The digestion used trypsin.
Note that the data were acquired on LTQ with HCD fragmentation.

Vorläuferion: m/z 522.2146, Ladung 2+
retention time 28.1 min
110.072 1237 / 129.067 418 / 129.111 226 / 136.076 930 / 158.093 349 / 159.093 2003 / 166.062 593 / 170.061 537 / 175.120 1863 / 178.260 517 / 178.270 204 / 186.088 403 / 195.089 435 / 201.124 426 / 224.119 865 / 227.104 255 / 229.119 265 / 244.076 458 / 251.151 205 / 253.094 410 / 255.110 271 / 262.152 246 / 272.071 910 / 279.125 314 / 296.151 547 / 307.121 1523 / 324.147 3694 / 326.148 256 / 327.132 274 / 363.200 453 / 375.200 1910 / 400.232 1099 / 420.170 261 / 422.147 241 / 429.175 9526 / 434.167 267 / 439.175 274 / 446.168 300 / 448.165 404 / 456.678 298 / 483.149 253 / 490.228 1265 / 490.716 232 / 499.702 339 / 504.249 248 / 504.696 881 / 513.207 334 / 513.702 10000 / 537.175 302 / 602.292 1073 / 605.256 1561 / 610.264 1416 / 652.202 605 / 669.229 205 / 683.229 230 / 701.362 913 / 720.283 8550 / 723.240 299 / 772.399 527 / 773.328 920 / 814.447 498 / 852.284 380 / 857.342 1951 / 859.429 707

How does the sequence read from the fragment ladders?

At charge 2+, a precursor m/z of 522.2146 gives a neutral mass of 1042.415 Da.

y series, reading in from the C-terminus, initial value water plus a proton (19.018):
y1 175.120: +156.102 = R
y3 375.200: +200.080 = maybe A + E; order not shown
y4 490.228: +115.028 = D
y5 605.256: +115.028 = D
y6 720.283: +115.027 = D
y7 857.342: +137.059 = H
MH+ minus the last y ion: 186.08 = W

Series: b; read from: N-terminus; start: a proton (1.007):
b2 324.147: +323.140 = maybe H + W; order not shown
b3 439.175: +115.028 = D
b5 669.229: +230.054 = a gap consistent with D + D
End of the b ladder to MH+ - H2O: 356.18 = residues not identified by this step

These steps get as far as WHDDD(200.080 Da)R, leaving the gaps open.

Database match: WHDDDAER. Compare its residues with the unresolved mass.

200.080 Da is AE, whose residues add up to 200.080.
The peptide's calculated mass is 1042.410 Da.

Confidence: very strong
Peak annotations: 175.120 [y1+] | 375.200 [y3+] | 490.228 [y4+] | 605.256 [y5+] | 720.283 [y6+] | 857.342 [y7+] | 429.175 [y7++] | 324.147 [b2+] | 439.175 [b3+] | 669.229 [b5+] | 158.093 [y1-NH3+] | 420.170 [y7-H2O++] | 296.151 [a2+] | 513.207 [p-H2O++] | 513.702 [p-NH3++] | 253.094 [int(HD)] | 483.149 [int(HDDD)] | 110.072 [immonium H] | 159.093 [immonium W]